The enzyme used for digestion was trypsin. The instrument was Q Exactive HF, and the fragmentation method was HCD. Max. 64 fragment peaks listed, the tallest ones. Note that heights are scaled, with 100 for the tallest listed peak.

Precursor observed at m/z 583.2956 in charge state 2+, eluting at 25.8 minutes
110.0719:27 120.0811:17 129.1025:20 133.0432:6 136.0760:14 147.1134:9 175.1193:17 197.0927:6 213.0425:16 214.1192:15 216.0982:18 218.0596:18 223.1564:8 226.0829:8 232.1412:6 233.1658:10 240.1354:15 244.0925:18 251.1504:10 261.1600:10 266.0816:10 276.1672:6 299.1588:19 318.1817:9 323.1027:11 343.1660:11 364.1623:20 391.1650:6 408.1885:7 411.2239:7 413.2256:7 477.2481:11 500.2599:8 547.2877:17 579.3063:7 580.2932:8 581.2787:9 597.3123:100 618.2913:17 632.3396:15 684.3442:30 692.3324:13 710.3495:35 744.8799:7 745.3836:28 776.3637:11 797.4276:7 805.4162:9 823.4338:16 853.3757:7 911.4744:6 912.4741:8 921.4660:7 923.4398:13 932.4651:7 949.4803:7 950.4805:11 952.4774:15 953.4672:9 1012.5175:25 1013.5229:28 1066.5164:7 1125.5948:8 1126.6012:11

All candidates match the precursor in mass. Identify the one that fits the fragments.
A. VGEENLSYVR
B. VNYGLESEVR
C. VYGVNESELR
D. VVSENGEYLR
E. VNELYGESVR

Pick E, VNELYGESVR. A count of matched b and y ions gives 2 for A, 5 for B, 2 for C, 2 for D and 8 for E.

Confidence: secure
Matched peaks: 136.0760 imm. Y; 175.1193 y1; 197.0927 b2-NH3; 214.1192 b2; 343.1660 b3; 547.2877 y5; 692.3324 y6-H2O; 710.3495 y6; 805.4162 y7-H2O; 823.4338 y7; 952.4774 y8; 1066.5164 y9